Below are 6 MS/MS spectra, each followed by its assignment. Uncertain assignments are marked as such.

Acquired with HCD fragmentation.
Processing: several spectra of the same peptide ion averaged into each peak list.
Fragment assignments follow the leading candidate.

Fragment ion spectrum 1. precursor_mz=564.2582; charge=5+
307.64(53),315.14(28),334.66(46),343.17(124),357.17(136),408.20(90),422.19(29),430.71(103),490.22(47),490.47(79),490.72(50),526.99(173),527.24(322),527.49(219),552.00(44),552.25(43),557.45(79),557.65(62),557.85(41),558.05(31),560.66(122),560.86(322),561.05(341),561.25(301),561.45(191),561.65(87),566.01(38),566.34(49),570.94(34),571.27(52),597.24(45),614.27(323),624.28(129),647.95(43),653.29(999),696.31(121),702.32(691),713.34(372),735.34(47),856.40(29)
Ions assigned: 570.94 y14³⁺, 624.28 y15³⁺ +C[Carbamidomethyl], 653.29 y16³⁺ +S, 702.32 y17³⁺ +F, 735.34 y18³⁺ +V, 315.14 b2 +WQ, 614.27 b5 +QGN, 713.34 b6 +V, 597.24 b5-NH3, 696.31 b6-NH3, 560.66 precursor-H2O⁵⁺, 560.86 precursor-NH3⁵⁺, 561.05 precursor-NH3⁵⁺ M+1, 561.25 precursor-NH3⁵⁺ M+2, 561.45 precursor-NH3⁵⁺ M+3, 571.27 y14³⁺ M+1
Sequence: WQQGNVFSC[Carbamidomethyl]SVM[Oxidation]HEALHNHYTQK
How sure: 0.60
Next best: WQQGNVFSC[Carbamidomethyl]SVMH[Oxidation]EALHNHYTQK - 0.10; WQQGNVFSC[Carbamidomethyl]SVMHEALH[Oxidation]NHYTQK - 0.10; WQQGNVFSC[Carbamidomethyl]SVMHEALHNH[Oxidation]YTQK - 0.10
These differ only in where the modification sits.

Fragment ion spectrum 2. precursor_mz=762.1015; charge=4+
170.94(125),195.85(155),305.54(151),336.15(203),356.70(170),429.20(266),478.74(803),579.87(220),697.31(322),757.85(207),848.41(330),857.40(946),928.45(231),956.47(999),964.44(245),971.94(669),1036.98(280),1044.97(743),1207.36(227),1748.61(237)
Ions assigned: 928.45 y7, 848.41 y14²⁺, 971.94 y16²⁺ +SC[Carbamidomethyl], 697.31 y17³⁺ +F, 857.40 b7, 429.20 b7²⁺, 956.47 b8 +V, 478.74 b8²⁺, 1036.98 y17-NH3²⁺, 757.85 precursor-NH3⁴⁺
Sequence: SRWQQGNVFSC[Carbamidomethyl]SVMHEALHN[Deamidated]HYTQK
How sure: 0.30
Next best: SRWQQGNVFSC[Carbamidomethyl]SVMHEALHNHYTQ[Deamidated]K - 0.30
These differ only in where the modification sits.

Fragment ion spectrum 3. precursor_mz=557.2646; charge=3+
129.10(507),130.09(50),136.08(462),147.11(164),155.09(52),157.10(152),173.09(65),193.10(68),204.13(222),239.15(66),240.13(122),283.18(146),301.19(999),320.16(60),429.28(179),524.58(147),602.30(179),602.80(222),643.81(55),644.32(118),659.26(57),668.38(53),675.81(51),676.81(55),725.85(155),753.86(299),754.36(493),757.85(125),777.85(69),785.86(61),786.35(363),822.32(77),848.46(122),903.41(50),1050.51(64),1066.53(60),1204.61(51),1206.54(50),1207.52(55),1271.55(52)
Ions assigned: 147.11 y1 +K, 204.13 y2 +G, 301.19 y3 +P, 429.28 y4 +K, 848.46 y7 +YQQ, 602.30 y9²⁺ +H[Oxidation]W[Oxidation], 675.81 y10²⁺ +M[Oxidation], 785.86 y12²⁺ +GY, 157.10 b2 +VG, 320.16 b3 +Y, 822.32 b6 +M[Oxidation]H[Oxidation]W[Oxidation], 130.09 y1-NH3, 283.18 y3-H2O, 668.38 y6-NH3, 643.81 y10-CH4SO²⁺, 753.86 y12-CH4SO²⁺, 129.10 a2, 136.08 immonium Y, 602.80 y9²⁺ M+1, 754.36 y12-CH4SO²⁺ M+1
Sequence: VGYM[Oxidation]H[Oxidation]W[Oxidation]YQQKPGK
How sure: 0.99
Next best: none found
Stretches of unproven order: H5-W6, Y7-Q9

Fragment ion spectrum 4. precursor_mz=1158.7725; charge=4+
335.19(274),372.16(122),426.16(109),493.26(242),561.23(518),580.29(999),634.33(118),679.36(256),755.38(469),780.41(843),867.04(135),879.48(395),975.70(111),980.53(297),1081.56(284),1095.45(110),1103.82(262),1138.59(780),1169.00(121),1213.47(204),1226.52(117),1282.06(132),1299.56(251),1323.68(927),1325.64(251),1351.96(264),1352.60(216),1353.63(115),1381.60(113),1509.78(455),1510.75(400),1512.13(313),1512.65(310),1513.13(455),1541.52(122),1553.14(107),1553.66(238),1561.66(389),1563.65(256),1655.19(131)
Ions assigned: 335.19 y3 +STK, 493.26 y5 +SA, 580.29 y6 +S, 679.36 y7 +V, 780.41 y8 +T, 879.48 y9 +V, 980.53 y10 +T, 1081.56 y11 +T, 1138.59 y12 +G, 1323.68 y14 +GQ, 755.38 y15²⁺ +W, 561.23 b5, 1169.00 b20²⁺, 1226.52 b21²⁺ +N[Deamidated], 1381.60 b23²⁺ +FY, 1655.19 b27²⁺, 1553.14 b26-H2O²⁺, 1553.66 b26-NH3²⁺, 372.16 WGQ internal, 426.16 N[Deamidated]FY internal
Sequence: VTNMDPADTATYYC[Carbamidomethyl]ARDMIFN[Deamidated]FYFDVWGQGTTVTVSSASTK
How sure: 0.85
Next best: none found
Stretches of unproven order: V1-D5, P6-F20, F22-Y23, F24-V26, G28-Q29, S37-A38, S39-K41

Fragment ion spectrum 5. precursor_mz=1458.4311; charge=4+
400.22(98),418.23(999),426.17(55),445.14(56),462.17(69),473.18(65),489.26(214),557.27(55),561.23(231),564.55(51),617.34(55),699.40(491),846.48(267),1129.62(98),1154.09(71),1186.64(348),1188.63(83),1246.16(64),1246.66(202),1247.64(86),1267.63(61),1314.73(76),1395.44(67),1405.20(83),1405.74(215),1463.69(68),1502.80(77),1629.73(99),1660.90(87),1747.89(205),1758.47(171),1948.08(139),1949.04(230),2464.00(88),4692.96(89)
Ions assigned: 418.23 y4, 489.26 y5 +A, 699.40 y7 +PL, 846.48 y8 +F, 1129.62 y11 +PSV, 1186.64 y12 +G, 1314.73 y13 +K, 1502.80 y15 +ST, 1660.90 y17 +SA, 1747.89 y18 +S, 1948.08 y20 +TV, 1246.16 y26²⁺, 561.23 b5, 400.22 y4-H2O, 426.17 YFD internal, 462.17 TNMD internal
Sequence: VTNMDPADTATYYC[Carbamidomethyl]ARDM[Oxidation]IFNFYFDVW[Oxidation]GQGTTVTVSSASTKGPSVFPLAPSSK
How sure: 0.60
Next best: VTNMDP[Oxidation]ADTATYYC[Carbamidomethyl]ARDM[Oxidation]IFNFYFDVWGQGTTVTVSSASTKGPSVFPLAPSSK - 0.15; VTNM[Oxidation]DPADTATYYC[Carbamidomethyl]ARDM[Oxidation]IFNFYFDVWGQGTTVTVSSASTKGPSVFPLAPSSK - 0.05; VTNMDP[Oxidation]ADTATYYC[Carbamidomethyl]ARDMIFNFYFDVW[Oxidation]GQGTTVTVSSASTKGPSVFPLAPSSK - 0.05
These differ only in where the modification sits.

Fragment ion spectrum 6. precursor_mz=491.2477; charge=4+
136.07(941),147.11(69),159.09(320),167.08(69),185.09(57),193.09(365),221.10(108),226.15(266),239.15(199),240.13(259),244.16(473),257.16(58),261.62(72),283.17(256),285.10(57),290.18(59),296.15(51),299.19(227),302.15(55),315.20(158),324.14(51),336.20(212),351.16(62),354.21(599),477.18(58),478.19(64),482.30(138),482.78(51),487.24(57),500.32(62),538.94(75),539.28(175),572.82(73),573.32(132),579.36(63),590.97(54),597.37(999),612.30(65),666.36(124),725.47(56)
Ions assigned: 147.11 y1 +K, 244.16 y2 +P, 315.20 y3 +A, 500.32 y5 +GK, 597.37 y6 +P, 299.19 y6²⁺, 725.47 y7 +K, 572.82 y10²⁺ +YQQ, 226.15 y2-H2O, 482.78 y9-NH3²⁺, 302.15 b3-H2O, 477.18 b4-H2O, 257.16 QK internal, 283.17 KPG internal, 296.15 HW-CO internal, 324.14 HW internal, 354.21 QKP internal, 136.07 immonium Y, 159.09 immonium W
Sequence: VGYM[Carboxy]HWYQQKPGKAPK
How sure: 0.90
Next best: none found
Stretches of unproven order: V1-W6, Y7-Q9, G12-K13